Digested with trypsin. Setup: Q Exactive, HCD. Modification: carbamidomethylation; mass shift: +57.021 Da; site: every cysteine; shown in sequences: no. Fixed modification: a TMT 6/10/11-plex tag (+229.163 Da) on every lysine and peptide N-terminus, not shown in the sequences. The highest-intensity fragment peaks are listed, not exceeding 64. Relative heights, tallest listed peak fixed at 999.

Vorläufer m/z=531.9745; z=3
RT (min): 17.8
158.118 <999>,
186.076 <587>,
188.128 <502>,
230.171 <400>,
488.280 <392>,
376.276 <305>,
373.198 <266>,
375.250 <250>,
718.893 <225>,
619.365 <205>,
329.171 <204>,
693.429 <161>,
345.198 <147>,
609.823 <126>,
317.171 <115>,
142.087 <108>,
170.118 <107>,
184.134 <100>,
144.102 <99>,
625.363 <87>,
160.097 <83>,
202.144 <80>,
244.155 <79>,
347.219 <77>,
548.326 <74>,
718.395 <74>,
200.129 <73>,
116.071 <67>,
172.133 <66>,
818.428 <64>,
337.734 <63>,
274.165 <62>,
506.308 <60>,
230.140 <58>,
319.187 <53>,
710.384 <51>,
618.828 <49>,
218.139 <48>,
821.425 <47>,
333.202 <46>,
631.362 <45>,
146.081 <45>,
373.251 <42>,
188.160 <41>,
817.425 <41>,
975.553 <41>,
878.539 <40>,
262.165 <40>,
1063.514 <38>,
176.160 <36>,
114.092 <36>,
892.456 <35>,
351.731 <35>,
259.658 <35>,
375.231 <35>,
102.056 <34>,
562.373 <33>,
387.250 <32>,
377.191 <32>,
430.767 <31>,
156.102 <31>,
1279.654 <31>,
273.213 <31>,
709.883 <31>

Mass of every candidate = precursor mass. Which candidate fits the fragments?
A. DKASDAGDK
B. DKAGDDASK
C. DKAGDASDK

The answer is A, DKASDAGDK. The number of matched b and y ions is 13 for A, 8 for B and 8 for C.

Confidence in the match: 99%
Peak labels:
* 376.276 = y_1+
* 548.326 = y_3+
* 619.365 = y_4+
* 821.425 = y_6+
* 892.456 = y_7+
* 625.363 = y_8++
* 345.198 = b_1+
* 351.731 = b_2++
* 387.250 = b_3++
* 430.767 = b_4++
* 975.553 = b_5+
* 488.280 = b_5++
* 609.823 = b_8++
* 631.362 = internal KASD
* 230.171 = cleaved tag